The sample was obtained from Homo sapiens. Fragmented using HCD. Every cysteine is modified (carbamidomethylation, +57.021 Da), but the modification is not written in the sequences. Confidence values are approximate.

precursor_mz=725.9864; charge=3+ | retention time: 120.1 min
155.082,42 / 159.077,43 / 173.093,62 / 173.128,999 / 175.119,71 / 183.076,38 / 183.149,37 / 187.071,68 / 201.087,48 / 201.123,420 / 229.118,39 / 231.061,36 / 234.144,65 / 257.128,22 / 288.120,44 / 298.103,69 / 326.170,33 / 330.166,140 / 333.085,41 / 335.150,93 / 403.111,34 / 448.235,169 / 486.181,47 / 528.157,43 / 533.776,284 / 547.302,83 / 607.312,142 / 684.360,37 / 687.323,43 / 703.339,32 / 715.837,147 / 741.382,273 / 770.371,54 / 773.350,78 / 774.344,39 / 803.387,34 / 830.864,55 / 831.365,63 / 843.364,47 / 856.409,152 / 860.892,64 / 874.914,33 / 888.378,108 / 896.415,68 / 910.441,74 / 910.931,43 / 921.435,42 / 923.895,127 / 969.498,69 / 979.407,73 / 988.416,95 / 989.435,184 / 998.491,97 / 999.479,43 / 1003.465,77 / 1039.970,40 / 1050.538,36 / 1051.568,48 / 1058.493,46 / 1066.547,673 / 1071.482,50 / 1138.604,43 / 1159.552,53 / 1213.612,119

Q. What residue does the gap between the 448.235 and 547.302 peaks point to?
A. Subtraction gives 99.067, which matches the residue mass of valine (V) (99.068).

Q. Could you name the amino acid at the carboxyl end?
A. R, that is, arginine.

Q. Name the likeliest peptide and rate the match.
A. SIEADDN[Deamidated]GCFPLDGHVLCR
Reliability: 99%
Competing matches: n/a

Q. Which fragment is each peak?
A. int(AD-CO) at 159.077, int(EA-CO) at 173.093, a2 at 173.128, y1 at 175.119, int(EA-H2O) at 183.076, int(AD) at 187.071, int(EA) at 201.087, b2 at 201.123, int(LD) at 229.118, int(DD) at 231.061, int(PLD) at 326.170, b3 at 330.166, int(N[Deamidated]GC) at 333.085, y2 at 335.150, int(DDN[Deamidated]G) at 403.111, y3 at 448.235, y9++ at 533.776, y4 at 547.302, y10++ at 607.312, y5 at 684.360, y11++ at 687.323, y12++ at 715.837, y6 at 741.382, y13++ at 773.350, y14++ at 830.864, y14++ 13C at 831.365, y7 at 856.409, y15++ at 888.378, y16++ at 923.895, y8 at 969.498, y17-H2O++ at 979.407, y17++ at 988.416, y9 at 1066.547, y10 at 1213.612